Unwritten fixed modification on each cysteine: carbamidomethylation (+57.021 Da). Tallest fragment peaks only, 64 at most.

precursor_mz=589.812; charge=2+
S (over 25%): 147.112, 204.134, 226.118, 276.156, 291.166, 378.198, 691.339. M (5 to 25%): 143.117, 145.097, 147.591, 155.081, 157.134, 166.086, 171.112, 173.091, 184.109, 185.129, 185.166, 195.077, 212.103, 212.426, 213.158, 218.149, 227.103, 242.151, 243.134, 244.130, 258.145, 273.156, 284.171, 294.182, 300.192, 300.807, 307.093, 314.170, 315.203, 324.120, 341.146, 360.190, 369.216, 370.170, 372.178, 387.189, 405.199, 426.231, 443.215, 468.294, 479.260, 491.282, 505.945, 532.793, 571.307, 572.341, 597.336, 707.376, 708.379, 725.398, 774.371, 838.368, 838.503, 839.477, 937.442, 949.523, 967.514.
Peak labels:
y1	147.112
y2	284.171
y4	468.294
y5	597.336
y6	725.398
y8	967.514
y9++	532.793
b2	212.103
b3	341.146
y6-H2O	707.376
b2-NH3	195.077
b3-NH3	324.120
a2	184.109
internal-EAL	314.170
Assignment: NPEIQEALHK, probability 99%
Elemental formula: C51H83N15O17
Monoisotopic mass: 1177.6091 Da
Backbone bonds with an ion: 8 of 9
Precursor neutral mass: 1177.609 Da
Order not shown by the fragments: A7-L8
Probably co-isolated: ATAVM(+15.99)PDGQFK (2+), giving b2 173.091, b3 244.130, y2 294.182, y4 479.260, y6 691.339, y8 937.442

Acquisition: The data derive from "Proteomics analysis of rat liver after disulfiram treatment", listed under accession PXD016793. This sample is of Rattus norvegicus origin. The sample: strain: Sprague-Dawley; material: liver; treatment: disulfiram; dose: 100 mg/kg body weight; medium: standard diet; time: 12 weeks. For digestion, trypsin was used. The peptide ions were fragmented by HCD; the mass spectrometer was Q Exactive.